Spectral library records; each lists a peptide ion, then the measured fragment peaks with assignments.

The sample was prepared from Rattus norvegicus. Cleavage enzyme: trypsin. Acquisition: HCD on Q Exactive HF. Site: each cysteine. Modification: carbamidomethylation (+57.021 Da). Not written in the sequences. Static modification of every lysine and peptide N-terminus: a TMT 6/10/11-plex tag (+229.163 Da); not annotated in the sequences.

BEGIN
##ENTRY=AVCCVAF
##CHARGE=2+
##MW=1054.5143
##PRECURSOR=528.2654
MZ	int (%)	annotation
819.405	14	b5+
791.411	11	a5+
720.338	64	b4+
692.343	18	a4+
681.415	9
654.879	15
640.391	9
629.328	46
626.336	19
625.336	17
624.325	12
603.354	100
602.855	10
594.383	13
577.328	11
560.307	38	b3+
539.342	8
520.330	9
501.324	10
500.339	24
489.360	13
489.275	22
487.270	25
485.242	21
480.318	23
477.319	11
476.306	12
473.331	8
471.314	7
469.302	10
447.315	13
433.300	14
427.727	10
415.249	23
400.276	32	b2+
398.263	9
376.276	66
363.205	7
343.255	8
329.238	14
315.168	8
313.171	35
312.669	17
301.208	14	b1+
299.172	12
289.171	14
280.657	18
269.663	30
261.160	8
248.182	30
237.124	20	y2+
233.167	10
230.171	64	cleaved tag
217.923	16
182.081	14
175.119	16
166.087	40	y1+
165.055	10
136.076	49
133.043	35	imm(C(cam))
120.081	92	imm(F)
116.017	15
110.072	81
102.056	9
END
Posterior probability: 98%

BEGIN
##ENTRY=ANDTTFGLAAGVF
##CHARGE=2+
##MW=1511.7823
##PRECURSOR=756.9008
MZ	int (%)	annotation
1286.697	7
1248.658	12	b11+
1191.631	6	b10+
1120.590	14	b9+
1058.590	6
1056.603	9
1049.553	21	b8+
1021.564	7	a8+
936.464	100	b7+
913.599	23
911.509	17
879.438	12	b6+
864.468	7	y9-H2O+
739.475	6
732.373	19	b5+
717.457	10
715.443	7
714.359	12	b5-H2O+
713.461	15
675.401	15
658.410	9
651.405	17
649.382	8
631.330	11	b4+
602.361	8
573.357	13
572.226	6
560.797	16
530.275	11	b3+
525.277	24
512.277	7	b3-H2O+
504.340	8
501.186	11
490.325	7
489.364	10
489.277	6
468.736	49
459.737	7
457.197	11
456.344	7
440.229	7
431.220	11
399.188	20
376.276	45
361.154	7
348.203	11
344.108	23
343.255	10
304.312	7
265.156	7	y2+
230.171	39	cleaved tag
228.135	7	AGV internal
216.051	8
200.105	8	AAG internal
197.130	6
175.120	6
171.114	6
166.086	14	y1+
157.098	6
136.076	28
120.081	71	imm(F)
107.968	7
102.056	6
101.072	6
END
Posterior probability: 99%